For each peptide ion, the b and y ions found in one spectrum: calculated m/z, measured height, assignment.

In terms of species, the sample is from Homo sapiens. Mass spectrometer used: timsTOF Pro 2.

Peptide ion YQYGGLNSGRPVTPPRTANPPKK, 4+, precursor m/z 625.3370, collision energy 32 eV
292.13;36 b2
372.26;27 y3
455.19;19 b3
469.31;100 y4
512.21;44 b4
1022.57;47 y20^2

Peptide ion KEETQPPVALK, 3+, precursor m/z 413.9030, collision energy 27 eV
258.14;34 b2
260.20;39 y2
264.18;49 y5^2
312.71;28 y6^2
331.23;96 y3
387.19;24 b3
430.30;34 y4
488.24;35 b4
527.36;100 y5
616.29;37 b5
624.41;90 y6
713.35;21 b6
752.47;6 y7
909.47;18 b8

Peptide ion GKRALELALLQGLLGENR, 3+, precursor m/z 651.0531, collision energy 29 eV
420.26;38 b8^2
443.74;72 y8^2
476.80;100 b9^2
500.28;41 y9^2
533.34;32 b10^2
597.37;29 b11^2
625.88;35 b12^2
701.39;30 y6
758.42;87 y7
839.51;20 b8
886.47;20 y8
952.59;19 b9
999.56;34 y9
1065.68;22 b10
1193.74;22 b11

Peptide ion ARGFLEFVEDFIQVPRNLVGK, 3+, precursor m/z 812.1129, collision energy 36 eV
416.29;50 y4
441.78;100 y8^2
460.75;61 b8^2
505.81;74 y9^2
545.32;75 b5
562.35;48 y10^2
582.79;74 b10^2
635.89;69 y11^2
656.32;58 b11^2
674.36;49 b6
712.86;99 b12^2
776.89;56 b13^2
783.48;36 y7
807.45;71 y14^2
821.43;24 b7
826.43;71 b14^2
882.55;53 y8
920.50;39 b8
945.51;48 y16^2
953.00;55 b16^2
1010.03;32 b17^2
1010.61;35 y9
1066.57;72 b18^2
1116.10;57 b19^2
1123.69;35 y10
1144.61;48 b20^2
1164.57;50 b10
1311.64;22 b11

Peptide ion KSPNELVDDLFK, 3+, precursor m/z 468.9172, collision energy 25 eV
294.18;28 y2
313.19;23 b3
425.24;32 y7^2
427.23;7 b4
522.29;13 y4
556.27;32 b5
556.29;24 b10^2
595.31;34 y10^2
637.32;100 y5
669.36;25 b6
736.39;93 y6
849.47;22 y7
883.45;20 b8
998.48;21 b9

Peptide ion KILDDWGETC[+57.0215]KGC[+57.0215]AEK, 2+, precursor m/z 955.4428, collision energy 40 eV
470.30;100 b4
564.24;66 y5
771.40;30 b6
957.47;47 b8
1082.46;79 y9
1139.48;61 y10
1346.64;44 b11

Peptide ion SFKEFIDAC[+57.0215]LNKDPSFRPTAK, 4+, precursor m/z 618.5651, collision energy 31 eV
363.20;11 b3
416.25;13 y4
434.22;17 b7^2
452.26;100 y8^2
469.73;14 b8^2
492.25;18 b4
509.77;19 y9^2
573.82;27 y10^2
630.84;23 y11^2
639.31;20 b5
687.38;20 y12^2
719.42;18 y6
752.40;9 b6
767.40;14 y13^2
784.87;25 b13^2
802.91;18 y14^2
806.45;8 y7
860.43;23 y15^2
867.42;18 b7
903.50;4 y8
916.97;18 y16^2
938.46;8 b8
1018.53;14 y9
1098.49;16 b9
1146.63;10 y10
1211.58;13 b10

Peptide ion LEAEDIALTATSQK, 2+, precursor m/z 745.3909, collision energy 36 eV
534.29;7 y5
635.34;45 y6
742.36;46 b7
748.42;100 y7
819.46;95 y8
932.54;69 y9
1047.57;25 y10
1176.61;91 y11
1247.65;57 y12

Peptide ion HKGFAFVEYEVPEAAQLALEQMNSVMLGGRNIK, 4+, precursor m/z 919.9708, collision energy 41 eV
530.34;63 y4
540.27;42 b9^2
604.79;82 b10^2
654.32;100 b11^2
845.44;80 y15^2
880.96;64 y16^2
916.47;59 b8
958.98;77 b17^2
1001.53;81 y18^2
1072.57;42 y20^2
1079.53;58 b9
1115.56;48 b20^2
1185.62;88 y22^2
1208.57;28 b10
1235.15;39 y23^2

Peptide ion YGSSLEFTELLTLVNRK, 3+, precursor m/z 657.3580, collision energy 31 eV
221.09;32 b2
308.12;14 b3
315.21;32 y5^2
365.73;27 y6^2
395.16;12 b4
417.26;27 y3
422.27;20 y7^2
478.82;29 y8^2
508.24;13 b5
516.33;35 y4
543.34;16 y9^2
593.86;22 y10^2
629.41;25 y5
637.28;15 b6
667.40;54 y11^2
730.46;34 y6
731.92;48 y12^2
784.35;11 b7
788.46;26 y13^2
831.97;17 y14^2
843.54;50 y7
875.49;100 y15^2
885.40;15 b8
904.00;76 y16^2
956.63;14 y8
1014.44;13 b9
1085.67;9 y9
1127.53;9 b10
1186.72;6 y10
1333.78;11 y11

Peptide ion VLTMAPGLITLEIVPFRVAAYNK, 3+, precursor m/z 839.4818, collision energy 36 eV
213.16;14 b2
314.21;25 b3
445.25;14 b4
495.26;21 y4
516.29;29 b5
566.29;23 y5
613.34;10 b6
703.89;19 y12^2
760.44;19 y13^2
810.96;20 y14^2
867.50;40 y15^2
924.04;14 y16^2
952.55;22 y17^2
997.58;7 b10
1001.08;100 y18^2
1036.60;8 y19^2
1065.58;23 y9
1102.12;16 y20^2
1152.64;21 y21^2
1164.65;14 y10
1209.18;12 y22^2
1406.78;8 y12

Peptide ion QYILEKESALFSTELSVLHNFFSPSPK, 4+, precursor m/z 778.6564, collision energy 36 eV
292.13;62 b2
388.22;94 b6^2
405.21;23 b3
515.28;41 y5
518.30;45 b4
530.76;100 y9^2
531.78;69 b9^2
588.32;78 b10^2
647.34;52 b5
661.85;57 b11^2
680.36;73 y12^2
736.90;98 y13^2
801.42;69 y14^2
851.94;65 y15^2
895.46;46 y16^2
904.48;64 b7
923.46;43 y8
968.99;61 y17^2
970.01;59 b17^2
991.51;75 b8
1025.54;62 y18^2
1026.55;51 b18^2
1060.52;41 y9
1062.55;36 b9
1173.61;16 y10
1175.63;25 b10
1233.14;57 y22^2
1359.71;37 y12
1410.74;6 y25^2

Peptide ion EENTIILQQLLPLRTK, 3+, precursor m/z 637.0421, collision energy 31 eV
307.70;63 y5^2
373.14;47 b3
474.18;26 b4
548.85;58 y9^2
587.27;17 b5
605.39;100 y10^2
614.40;99 y5
661.93;97 y11^2
700.35;49 b6
718.47;50 y12^2
727.48;37 y6
769.00;38 y13^2
813.44;32 b7
826.02;48 y14^2
840.57;54 y7
890.54;40 y15^2
968.63;38 y8
1069.55;14 b9
1182.64;26 b10
1209.77;43 y10
1322.85;4 y11
1392.77;4 b12

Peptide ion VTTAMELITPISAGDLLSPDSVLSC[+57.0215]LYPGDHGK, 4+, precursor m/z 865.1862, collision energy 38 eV
302.17;96 b3
373.21;29 b4
504.25;62 b5
567.26;79 y10^2
610.29;55 y6
633.29;43 b6
673.33;72 y12^2
716.85;23 y13^2
746.38;45 b7
773.36;100 y7
774.36;43 y14^2
822.89;70 y15^2
859.46;30 b8
866.40;75 y16^2
886.44;14 y8
922.95;44 y17^2
960.51;65 b9
979.49;52 y18^2
1037.00;24 y19^2
1046.47;36 y9
1065.51;79 y20^2
1101.03;67 y21^2
1133.50;6 y10
1144.55;49 y22^2
1170.64;33 b11
1246.59;35 y11
1249.62;41 y24^2
1300.14;59 y25^2
1432.69;27 y13
1500.76;11 b15
1644.77;11 y15